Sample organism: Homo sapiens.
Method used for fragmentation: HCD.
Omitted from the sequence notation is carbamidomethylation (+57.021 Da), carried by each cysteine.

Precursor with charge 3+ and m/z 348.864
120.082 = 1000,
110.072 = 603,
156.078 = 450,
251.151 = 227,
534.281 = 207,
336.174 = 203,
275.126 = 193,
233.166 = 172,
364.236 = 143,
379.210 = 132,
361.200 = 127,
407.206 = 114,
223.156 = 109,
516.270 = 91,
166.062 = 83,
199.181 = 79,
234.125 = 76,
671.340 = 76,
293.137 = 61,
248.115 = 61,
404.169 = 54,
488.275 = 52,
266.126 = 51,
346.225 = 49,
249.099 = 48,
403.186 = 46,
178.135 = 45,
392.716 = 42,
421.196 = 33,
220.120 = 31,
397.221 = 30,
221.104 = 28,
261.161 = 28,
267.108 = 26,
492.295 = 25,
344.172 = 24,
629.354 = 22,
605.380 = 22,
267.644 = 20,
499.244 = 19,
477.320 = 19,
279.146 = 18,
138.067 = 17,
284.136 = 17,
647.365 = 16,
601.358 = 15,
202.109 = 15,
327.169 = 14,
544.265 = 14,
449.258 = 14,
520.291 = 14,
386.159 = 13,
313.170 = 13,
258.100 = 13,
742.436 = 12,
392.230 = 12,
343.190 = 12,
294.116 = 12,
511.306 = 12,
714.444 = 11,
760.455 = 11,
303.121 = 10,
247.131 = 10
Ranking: {"FLIHIQHH": 0.99}
Modified residues: none
Molecular formula: C50H73N15O10
Calculated monoisotopic mass: 1043.5665 Da
Source protein: Phosphatidylinositol-3-phosphate phosphatase MTMR7 (MTMR7, Q9Y216)
Location: 423-430
Neutral mass: 1043.570 Da
Order not shown by the fragments: none
Peak labels:
120.082 = 1000 <imm. F>,
110.072 = 603 <imm. H>,
156.078 = 450 <y1>,
251.151 = 227 <internal-IH>,
534.281 = 207 <y4>,
336.174 = 203 <y5^2>,
275.126 = 193 <y2-18>,
233.166 = 172 <a2>,
364.236 = 143 <internal-LIH>,
379.210 = 132 <internal-HIQ>,
361.200 = 127 <?>,
407.206 = 114 <?>,
223.156 = 109 <internal-IH-28>,
516.270 = 91 <y4-18>,
166.062 = 83 <?>,
199.181 = 79 <?>,
234.125 = 76 <?>,
671.340 = 76 <y5>,
293.137 = 61 <y2>,
248.115 = 61 <?>,
404.169 = 54 <y3-17>,
488.275 = 52 <?>,
266.126 = 51 <internal-QH>,
346.225 = 49 <?>,
249.099 = 48 <?>,
403.186 = 46 <y3-18>,
178.135 = 45 <?>,
392.716 = 42 <y6^2>,
421.196 = 33 <y3>,
220.120 = 31 <?>,
397.221 = 30 <?>,
221.104 = 28 <?>,
261.161 = 28 <b2>,
267.108 = 26 <?>,
492.295 = 25 <internal-IHIQ>,
344.172 = 24 <?>,
629.354 = 22 <?>,
605.380 = 22 <?>,
267.644 = 20 <y4^2>,
499.244 = 19 <?>,
477.320 = 19 <internal-LIHI>,
279.146 = 18 <?>,
138.067 = 17 <y1-18>,
284.136 = 17 <?>,
647.365 = 16 <?>,
601.358 = 15 <?>,
202.109 = 15 <?>,
327.169 = 14 <?>,
544.265 = 14 <?>,
449.258 = 14 <y7^2>,
520.291 = 14 <?>,
386.159 = 13 <?>,
313.170 = 13 <?>,
258.100 = 13 <?>,
742.436 = 12 <?>,
392.230 = 12 <?>,
343.190 = 12 <p-17^3>,
294.116 = 12 <?>,
511.306 = 12 <b4>,
714.444 = 11 <?>,
760.455 = 11 <?>,
303.121 = 10 <?>,
247.131 = 10 <?>